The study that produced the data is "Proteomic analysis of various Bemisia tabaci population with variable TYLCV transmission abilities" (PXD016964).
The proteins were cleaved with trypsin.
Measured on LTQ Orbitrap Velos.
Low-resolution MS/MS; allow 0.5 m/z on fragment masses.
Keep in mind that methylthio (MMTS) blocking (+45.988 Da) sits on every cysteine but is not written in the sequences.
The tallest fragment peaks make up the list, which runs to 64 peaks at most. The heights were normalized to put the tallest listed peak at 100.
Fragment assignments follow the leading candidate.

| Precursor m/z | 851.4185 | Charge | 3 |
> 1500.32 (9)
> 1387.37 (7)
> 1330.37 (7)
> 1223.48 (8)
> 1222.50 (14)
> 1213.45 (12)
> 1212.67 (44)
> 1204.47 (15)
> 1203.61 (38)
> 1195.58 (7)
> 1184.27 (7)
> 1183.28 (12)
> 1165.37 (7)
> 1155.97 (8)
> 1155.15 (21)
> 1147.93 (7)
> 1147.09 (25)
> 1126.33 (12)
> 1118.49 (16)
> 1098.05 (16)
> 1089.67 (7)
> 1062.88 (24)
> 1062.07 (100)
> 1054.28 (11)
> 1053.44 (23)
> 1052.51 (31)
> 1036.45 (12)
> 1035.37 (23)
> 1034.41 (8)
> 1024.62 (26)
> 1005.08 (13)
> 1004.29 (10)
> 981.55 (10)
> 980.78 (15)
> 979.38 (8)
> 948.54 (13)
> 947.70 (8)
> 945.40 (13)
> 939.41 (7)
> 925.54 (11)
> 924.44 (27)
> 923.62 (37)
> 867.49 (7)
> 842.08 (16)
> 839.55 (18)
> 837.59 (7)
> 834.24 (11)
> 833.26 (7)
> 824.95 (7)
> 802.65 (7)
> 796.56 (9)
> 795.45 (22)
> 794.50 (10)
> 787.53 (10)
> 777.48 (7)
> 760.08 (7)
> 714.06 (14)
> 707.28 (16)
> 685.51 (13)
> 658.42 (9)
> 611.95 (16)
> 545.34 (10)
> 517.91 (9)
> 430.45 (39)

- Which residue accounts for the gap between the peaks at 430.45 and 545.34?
  The spacing comes out at 114.89. That corresponds to aspartate (D), residue mass 115.03.

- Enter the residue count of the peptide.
  23 residues long.

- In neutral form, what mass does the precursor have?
  2551.234 Da. Working: subtract the proton mass 1.00728 from the m/z, then multiply by 3.

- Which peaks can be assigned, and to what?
  y4: 430.45
y5 +D: 545.34
y6 +I: 658.42
y7 +H: 795.45
y8 +E: 924.44
y9 +Q: 1052.51
y11 +GI: 1222.50
y11^2+: 611.95
y12^2+ +F: 685.51
y13^2+ +G: 714.06
y14^2+ +F: 787.53
y17^2+ +TGN: 923.62
y19^2+ +SD: 1024.62
y20^2+ +F: 1098.05
y21^2+ +N: 1155.15
y22^2+ +D: 1212.67
b6: 707.28
b9 +TGN: 979.38
b10 +F: 1126.33
b18^2+: 1004.29
b19^2+ +D: 1062.07
b20^2+ +L: 1118.49
b21^2+ +G: 1147.09
b22^2+ +I: 1203.61
y7-H2O: 777.48
b11-H2O: 1165.37
y7 13C: 796.56
y8 13C: 925.54
y9 13C: 1053.44
y11 13C: 1223.48

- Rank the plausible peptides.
  KDNFSDTGNFGFGIQEHIDLGIK
Conf.: 99%
Close rivals: none found

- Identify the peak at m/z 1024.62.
  The peak at m/z 1024.62 is y19^2+: the last 19 residues (SDTGNFGFGIQEHIDLGIK), charge 2+.

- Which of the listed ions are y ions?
  y4, y5, y6, y7, y8, y9, y11, y12, y13, y14, y17, y19, y20, y21 and y22.